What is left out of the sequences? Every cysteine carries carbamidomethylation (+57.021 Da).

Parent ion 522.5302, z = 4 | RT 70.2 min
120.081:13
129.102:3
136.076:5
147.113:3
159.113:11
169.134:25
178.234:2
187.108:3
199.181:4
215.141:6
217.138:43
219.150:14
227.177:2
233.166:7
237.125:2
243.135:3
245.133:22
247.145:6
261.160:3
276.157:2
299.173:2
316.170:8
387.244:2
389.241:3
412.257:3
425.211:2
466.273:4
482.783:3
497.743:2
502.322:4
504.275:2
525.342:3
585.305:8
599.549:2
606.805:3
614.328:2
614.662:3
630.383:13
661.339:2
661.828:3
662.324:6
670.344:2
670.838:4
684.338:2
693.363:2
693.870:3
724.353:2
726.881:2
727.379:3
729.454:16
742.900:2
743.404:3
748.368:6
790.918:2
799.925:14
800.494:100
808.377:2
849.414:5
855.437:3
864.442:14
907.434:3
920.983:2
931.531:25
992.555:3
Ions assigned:
m/z 147.113: y1
m/z 585.305: y5
m/z 748.368: y6
m/z 849.414: y7
m/z 425.211: y7++
m/z 693.363: y12++
m/z 742.900: y13++
m/z 799.925: y14++
m/z 864.442: y15++
m/z 920.983: y16++
m/z 614.328: y16+++
m/z 247.145: b2
m/z 129.102: y1-H2O
m/z 790.918: y14-H2O++
m/z 855.437: y15-H2O++
m/z 743.404: b13-NH3++
m/z 219.150: a2
m/z 120.081: immonium F
m/z 136.076: immonium Y
m/z 614.662: y16+++ 13C
m/z 693.870: y12++ 13C
Plausible peptides:
#1 VFLENVIRD(-h2o)AVTYTEHAK (confidence 45%)
#2 VFLENVLRD(-h2o)AVTYTEHAK (confidence 45%)
#3 something else (confidence 10%)
Neutral mass: 2086.092 Da

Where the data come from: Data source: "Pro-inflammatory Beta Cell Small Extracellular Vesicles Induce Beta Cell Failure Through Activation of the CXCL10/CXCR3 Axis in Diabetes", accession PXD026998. Origin (species): Mus musculus. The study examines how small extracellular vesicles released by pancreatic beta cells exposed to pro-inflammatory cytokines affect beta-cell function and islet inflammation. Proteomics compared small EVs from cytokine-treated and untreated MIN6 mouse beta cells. Sample details: strain: MIN6; material: small extracellular vesicles from beta cells; treatment: pro-inflammatory cytokines. Proteolysis was carried out with trypsin. Acquired on Orbitrap Fusion Lumos with HCD.